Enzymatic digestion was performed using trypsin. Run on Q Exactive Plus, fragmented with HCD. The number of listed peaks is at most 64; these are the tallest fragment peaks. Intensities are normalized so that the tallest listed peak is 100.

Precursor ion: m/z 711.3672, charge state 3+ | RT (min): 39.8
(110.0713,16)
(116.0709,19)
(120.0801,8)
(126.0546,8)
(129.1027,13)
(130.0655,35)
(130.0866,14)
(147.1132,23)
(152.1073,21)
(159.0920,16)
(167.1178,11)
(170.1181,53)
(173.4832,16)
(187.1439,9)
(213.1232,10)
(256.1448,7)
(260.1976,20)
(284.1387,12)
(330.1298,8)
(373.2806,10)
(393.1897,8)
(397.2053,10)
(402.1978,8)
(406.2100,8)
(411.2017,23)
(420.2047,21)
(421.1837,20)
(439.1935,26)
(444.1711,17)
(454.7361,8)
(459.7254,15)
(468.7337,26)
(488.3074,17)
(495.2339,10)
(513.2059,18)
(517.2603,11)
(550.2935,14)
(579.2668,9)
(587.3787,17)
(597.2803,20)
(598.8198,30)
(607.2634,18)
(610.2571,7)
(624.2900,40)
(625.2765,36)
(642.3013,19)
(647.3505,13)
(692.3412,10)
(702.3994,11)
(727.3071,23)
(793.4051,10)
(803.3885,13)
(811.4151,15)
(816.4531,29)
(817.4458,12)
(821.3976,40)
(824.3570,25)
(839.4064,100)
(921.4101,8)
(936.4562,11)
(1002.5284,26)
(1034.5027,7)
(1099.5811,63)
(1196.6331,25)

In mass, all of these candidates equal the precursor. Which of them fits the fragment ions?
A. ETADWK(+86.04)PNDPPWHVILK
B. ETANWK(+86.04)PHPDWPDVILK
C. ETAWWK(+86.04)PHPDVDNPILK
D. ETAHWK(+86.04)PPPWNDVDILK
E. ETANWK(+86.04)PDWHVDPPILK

It is D, ETAHWK(+86.04)PPPWNDVDILK. Matched b and y ions: 4 for A, 5 for B, 4 for C, 21 for D and 4 for E.

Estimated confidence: probable
Peak assignments:
839.4064 → b6+
1099.5811 → y9+
821.3976 → b6-H2O+
625.2765 → b5+
598.8198 → y10++
816.4531 → y7+
468.7337 → b7++
1002.5284 → y8+
439.1935 → b4+
1196.6331 → y10+
147.1132 → y1+
411.2017 → b6-H2O++
727.3071 → internal-PWNDVD
420.2047 → b6++
421.1837 → b4-H2O+
260.1976 → y2+
597.2803 → a5+
607.2634 → b5-H2O+
444.1711 → internal-NDVD
488.3074 → y4+
587.3787 → y5+
110.0713 → imm H
159.0920 → imm W
811.4151 → a6+
459.7254 → b7-H2O++
130.0866 → y1-NH3+
550.2935 → y9++
129.1027 → y1-H2O+
647.3505 → y11++
284.1387 → internal-PW
936.4562 → b7+
702.3994 → y6+
517.2603 → b8++
373.2806 → y3+
495.2339 → internal-PPWN
187.1439 → y3++
330.1298 → internal-DVD
256.1448 → internal-PW-CO